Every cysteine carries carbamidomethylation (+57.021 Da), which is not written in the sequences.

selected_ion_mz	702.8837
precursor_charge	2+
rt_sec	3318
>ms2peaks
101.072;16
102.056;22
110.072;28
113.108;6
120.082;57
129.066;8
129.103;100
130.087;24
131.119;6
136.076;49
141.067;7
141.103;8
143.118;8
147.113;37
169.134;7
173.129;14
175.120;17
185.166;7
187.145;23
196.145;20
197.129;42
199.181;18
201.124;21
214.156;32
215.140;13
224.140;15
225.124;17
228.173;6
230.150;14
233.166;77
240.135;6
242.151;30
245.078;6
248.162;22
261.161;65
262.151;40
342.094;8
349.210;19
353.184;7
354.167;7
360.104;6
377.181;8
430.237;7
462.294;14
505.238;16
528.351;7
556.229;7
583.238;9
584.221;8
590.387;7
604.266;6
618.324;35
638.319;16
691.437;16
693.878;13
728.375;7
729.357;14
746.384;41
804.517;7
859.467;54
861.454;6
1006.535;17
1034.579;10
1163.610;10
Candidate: QLEDDITKLTTK, 0.99
Monoisotopic mass: 1403.7508 Da | Share of listed intensity explained: 37% | Bond coverage: 9 of 11 | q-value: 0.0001 | Neutral mass: 1403.753 Da | Residues whose order the peaks leave open: Q1-L2
Annotation: 147.11 y1, 248.16 y2, 349.21 y3, 462.29 y4, 590.39 y5, 691.44 y6, 804.52 y7, 1034.58 y9, 1163.61 y10, 242.15 b2, 129.10 y1-H2O, 130.09 y1-NH3, 230.15 y2-H2O, 224.14 b2-H2O, 225.12 b2-NH3, 353.18 b3-H2O, 354.17 b3-NH3, 583.24 b5-H2O, 584.22 b5-NH3, 101.07 a1, 214.16 a2, 693.88 p-H2O(2+), 342.09 internal-EDD-H2O, 360.10 internal-EDD, 102.06 imm. E

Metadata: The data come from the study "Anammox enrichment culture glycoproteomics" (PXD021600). Species in the dataset: Candidatus Kuenenia stuttgartensis and Candidatus Brocadia sapporoensis. Sample conditions: material: enrichment culture biomass. The digestion used trypsin. MS/MS on Q Exactive, fragmentation by HCD.